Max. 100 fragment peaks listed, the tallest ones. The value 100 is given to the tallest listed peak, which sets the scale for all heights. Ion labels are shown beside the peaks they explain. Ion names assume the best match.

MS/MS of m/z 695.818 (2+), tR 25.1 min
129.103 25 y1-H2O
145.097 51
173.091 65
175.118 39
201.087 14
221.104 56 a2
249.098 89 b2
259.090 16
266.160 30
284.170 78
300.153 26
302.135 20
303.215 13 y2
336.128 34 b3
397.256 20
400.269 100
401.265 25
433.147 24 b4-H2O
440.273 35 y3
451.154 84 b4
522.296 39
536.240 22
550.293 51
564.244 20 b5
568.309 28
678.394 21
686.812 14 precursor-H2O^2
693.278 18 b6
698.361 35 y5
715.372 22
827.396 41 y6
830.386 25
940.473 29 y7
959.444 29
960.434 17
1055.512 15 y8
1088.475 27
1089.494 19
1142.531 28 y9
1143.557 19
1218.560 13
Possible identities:
1) (pyro)-QHSDLEEEHRK	99%
PTMs: cyclisation to pyroglutamate on the N-terminus; Calculated mass: 1389.6273 Da; Cleavages seen: 7 of 10; Protein's organism: Rattus norvegicus; Precursor neutral mass: 1389.621 Da; Order not fixed by the main ion series: Q1-H2, R10-K11

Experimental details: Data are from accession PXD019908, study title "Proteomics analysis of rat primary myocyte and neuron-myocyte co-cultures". Sample organism: Rattus norvegicus. The study asks how sympathetic neurons affect cardiomyocyte network dynamics and conduction, using neonatal rat cardiomyocyte monocultures and sympathetic stellate neuron–cardiomyocyte co-cultures. Label-free proteomics compared co-cultures with myocyte monocultures. Only the co-culture runs are in this set. Digestion enzyme: trypsin. Instrument | Q Exactive.